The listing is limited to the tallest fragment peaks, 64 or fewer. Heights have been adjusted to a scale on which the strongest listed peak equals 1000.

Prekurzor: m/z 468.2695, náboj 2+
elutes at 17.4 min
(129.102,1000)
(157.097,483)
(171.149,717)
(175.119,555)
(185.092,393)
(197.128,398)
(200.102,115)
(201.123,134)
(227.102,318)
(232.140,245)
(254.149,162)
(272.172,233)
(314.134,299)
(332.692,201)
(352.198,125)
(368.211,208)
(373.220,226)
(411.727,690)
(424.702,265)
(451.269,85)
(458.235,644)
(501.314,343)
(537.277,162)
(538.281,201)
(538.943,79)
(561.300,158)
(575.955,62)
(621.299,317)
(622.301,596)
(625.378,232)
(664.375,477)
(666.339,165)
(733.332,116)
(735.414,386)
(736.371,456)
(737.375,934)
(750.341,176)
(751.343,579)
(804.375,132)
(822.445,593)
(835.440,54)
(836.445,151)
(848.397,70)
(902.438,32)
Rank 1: ISAYKTPR, probability 0.99
Modifications: none; Mass error: +0.9 ppm; Intensity explained: 25%; Backbone bonds with an ion: 6 of 7; Termini: one end was not made by the enzyme; Order not fixed by the main ion series: A3-Y4
Marked peaks:
ion	m/z
y1	175.119
b2	201.123
b3-H2O	254.149
y2	272.172
y6(2+)	368.211
y3	373.220
y7(2+)	411.727
y4	501.314
y6	735.414
y7	822.445

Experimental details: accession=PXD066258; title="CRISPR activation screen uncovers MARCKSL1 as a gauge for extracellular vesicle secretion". The biological material was derived from Homo sapiens. enzyme=trypsin. The technique used to fragment the peptides was HCD.